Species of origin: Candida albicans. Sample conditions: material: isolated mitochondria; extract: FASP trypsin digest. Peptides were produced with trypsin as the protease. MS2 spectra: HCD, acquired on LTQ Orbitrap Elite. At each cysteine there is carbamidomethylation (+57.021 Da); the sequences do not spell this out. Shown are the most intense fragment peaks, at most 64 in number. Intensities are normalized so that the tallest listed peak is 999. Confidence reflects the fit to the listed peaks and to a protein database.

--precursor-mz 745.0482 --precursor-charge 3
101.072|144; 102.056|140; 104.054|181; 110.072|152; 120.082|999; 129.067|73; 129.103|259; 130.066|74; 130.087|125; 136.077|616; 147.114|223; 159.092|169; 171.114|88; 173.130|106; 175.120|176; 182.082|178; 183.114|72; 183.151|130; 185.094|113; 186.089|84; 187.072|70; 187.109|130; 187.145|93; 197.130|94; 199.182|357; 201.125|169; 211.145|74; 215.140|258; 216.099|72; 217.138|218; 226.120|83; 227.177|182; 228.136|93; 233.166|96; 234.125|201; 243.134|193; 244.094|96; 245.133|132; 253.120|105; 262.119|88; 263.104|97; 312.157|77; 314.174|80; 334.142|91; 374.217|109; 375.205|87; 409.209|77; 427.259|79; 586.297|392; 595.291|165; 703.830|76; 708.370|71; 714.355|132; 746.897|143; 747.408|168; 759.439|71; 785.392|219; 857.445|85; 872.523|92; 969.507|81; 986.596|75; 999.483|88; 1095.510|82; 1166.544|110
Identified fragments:
y1+ +K	147.114
y3+ +FD	409.209
y4+ +W	595.291
y5+ +I	708.370
y9+	1095.510
y10+ +A	1166.544
b2+ +LI	227.177
b4+ +EA	427.259
b8+	857.445
y1-H2O+	129.103
y1-NH3+	130.087
a2+	199.182
internal ASG	216.099
internal IEA	314.174
immonium E	102.056
immonium M	104.054
immonium F	120.082
immonium W	159.092
Ranking:
- LIEALMADPLASGNEIWFDK (very likely)
Protein match: Mmc1 C-terminal domain-containing protein (CAALFM_C200590WA, A0A1D8PG47)
Protein's organism: Candida albicans
Observed mass: 2232.123 Da
Stretches of unproven order: E3-A4, L5-D8, P9-L10, S12-E15, F18-D19